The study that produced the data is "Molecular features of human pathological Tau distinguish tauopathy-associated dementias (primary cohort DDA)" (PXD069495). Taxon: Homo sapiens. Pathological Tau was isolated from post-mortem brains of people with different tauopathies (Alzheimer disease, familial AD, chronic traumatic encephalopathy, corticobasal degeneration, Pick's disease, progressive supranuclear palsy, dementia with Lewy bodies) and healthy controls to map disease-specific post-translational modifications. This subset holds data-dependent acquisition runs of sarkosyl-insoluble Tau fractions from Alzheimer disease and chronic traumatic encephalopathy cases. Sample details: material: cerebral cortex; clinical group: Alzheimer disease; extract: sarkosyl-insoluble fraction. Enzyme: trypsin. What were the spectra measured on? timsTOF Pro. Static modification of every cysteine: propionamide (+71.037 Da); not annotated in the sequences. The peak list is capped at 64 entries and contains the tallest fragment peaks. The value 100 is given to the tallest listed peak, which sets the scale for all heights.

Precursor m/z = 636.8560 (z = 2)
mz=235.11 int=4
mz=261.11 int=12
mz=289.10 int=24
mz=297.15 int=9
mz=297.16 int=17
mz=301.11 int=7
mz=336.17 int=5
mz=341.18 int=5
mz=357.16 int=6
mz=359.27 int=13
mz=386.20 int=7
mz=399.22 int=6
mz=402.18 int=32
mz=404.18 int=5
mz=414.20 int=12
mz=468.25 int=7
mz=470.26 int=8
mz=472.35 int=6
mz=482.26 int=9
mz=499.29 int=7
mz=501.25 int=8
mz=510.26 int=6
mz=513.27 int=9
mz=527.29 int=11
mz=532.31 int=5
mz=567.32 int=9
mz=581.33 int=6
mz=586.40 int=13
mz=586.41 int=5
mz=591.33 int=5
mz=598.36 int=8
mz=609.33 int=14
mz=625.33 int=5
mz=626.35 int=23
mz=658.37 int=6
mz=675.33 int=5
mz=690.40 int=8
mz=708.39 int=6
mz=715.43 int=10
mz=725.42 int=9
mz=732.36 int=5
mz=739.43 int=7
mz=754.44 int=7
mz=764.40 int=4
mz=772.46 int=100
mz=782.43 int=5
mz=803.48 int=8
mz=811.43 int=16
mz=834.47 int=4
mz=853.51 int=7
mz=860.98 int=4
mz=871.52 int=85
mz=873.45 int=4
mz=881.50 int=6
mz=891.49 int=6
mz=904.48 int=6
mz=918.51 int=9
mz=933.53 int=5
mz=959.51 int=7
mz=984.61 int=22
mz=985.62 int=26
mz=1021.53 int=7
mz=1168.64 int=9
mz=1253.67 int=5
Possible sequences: {"NCLVGENLLVK": 0.99}
Modifications: only the fixed ones | Matched intensity: 53% | Bonds covered: 7 of 10 | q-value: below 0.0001 | Protein: BDNF/NT-3 growth factors receptor (NTRK2, Q16620) | Taxon: Homo sapiens | Neutral mass: 1271.697 Da | Order taken from the database: N1-C2, L9-K11
Peak labels: 359.27 -> y3 | 472.35 -> y4 | 586.40 -> y5 | 715.43 -> y6 | 772.46 -> y7 | 871.52 -> y8 | 984.61 -> y9 | 289.10 -> b2 | 402.18 -> b3 | 501.25 -> b4 | 754.44 -> y7-18 | 853.51 -> y8-18 | 261.11 -> a2 | 301.11 -> int. GEN | 414.20 -> int. GENL | 470.26 -> int. ENLL | 985.62 -> y9 M+1